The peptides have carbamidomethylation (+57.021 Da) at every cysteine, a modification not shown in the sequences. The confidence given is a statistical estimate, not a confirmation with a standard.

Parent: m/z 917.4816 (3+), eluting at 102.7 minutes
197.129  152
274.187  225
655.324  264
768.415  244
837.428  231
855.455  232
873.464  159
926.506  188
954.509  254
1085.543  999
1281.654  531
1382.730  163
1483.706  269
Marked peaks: y2 274.187 | y7 873.464 | y9 1085.543 | y11 1281.654 | y13 1483.706 | b7 655.324 | b8 768.415 | b10 954.509 | b14 1382.730 | b9-H2O 837.428 | int PV 197.129
Best hit: RNAGGQALSVLTVDSPVPDELLDEVR, 0.90
PTMs: none | Molecular formula: C117H196N34O42 | Theoretical neutral mass: 2749.4246 Da | Precursor mass error: -0.6 ppm | Share of listed intensity explained: 89% | Neutral mass: 2749.423 Da

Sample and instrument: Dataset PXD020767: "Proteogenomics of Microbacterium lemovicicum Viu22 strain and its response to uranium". In terms of species, the sample is from Microbacterium sp. LEw-1055. Experimental condition: strain: Viu22. The sample was digested using trypsin. Instrument = Q Exactive HF.